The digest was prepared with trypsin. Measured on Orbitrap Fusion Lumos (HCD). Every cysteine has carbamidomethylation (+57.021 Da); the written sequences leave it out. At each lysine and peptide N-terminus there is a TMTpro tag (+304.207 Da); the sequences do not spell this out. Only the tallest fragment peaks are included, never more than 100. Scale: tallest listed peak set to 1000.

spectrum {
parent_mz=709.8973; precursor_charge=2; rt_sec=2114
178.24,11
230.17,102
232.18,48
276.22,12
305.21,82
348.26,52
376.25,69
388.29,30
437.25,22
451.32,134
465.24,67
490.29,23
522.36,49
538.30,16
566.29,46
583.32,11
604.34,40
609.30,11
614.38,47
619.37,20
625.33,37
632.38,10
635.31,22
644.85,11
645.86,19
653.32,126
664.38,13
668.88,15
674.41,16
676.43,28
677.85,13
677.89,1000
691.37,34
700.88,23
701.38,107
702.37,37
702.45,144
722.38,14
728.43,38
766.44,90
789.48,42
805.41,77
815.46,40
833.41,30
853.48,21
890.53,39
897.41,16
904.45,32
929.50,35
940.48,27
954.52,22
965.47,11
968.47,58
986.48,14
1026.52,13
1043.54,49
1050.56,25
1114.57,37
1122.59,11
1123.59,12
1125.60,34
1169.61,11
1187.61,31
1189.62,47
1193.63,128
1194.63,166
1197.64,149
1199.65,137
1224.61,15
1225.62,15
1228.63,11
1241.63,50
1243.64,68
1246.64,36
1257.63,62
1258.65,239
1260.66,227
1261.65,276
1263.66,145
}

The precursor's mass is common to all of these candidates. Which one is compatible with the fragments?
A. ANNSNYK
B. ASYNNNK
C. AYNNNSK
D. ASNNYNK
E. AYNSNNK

Candidate A.

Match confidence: 99%
Ion assignments:
451.32: y1
614.38: y2
728.43: y3
815.46: y4
929.50: y5
1043.54: y6
376.25: b1
490.29: b2
604.34: b3
691.37: b4
805.41: b5
968.47: b6
1026.52: y6-NH3
348.26: a1
940.48: a6
701.38: precursor-NH3++
305.21: whole tag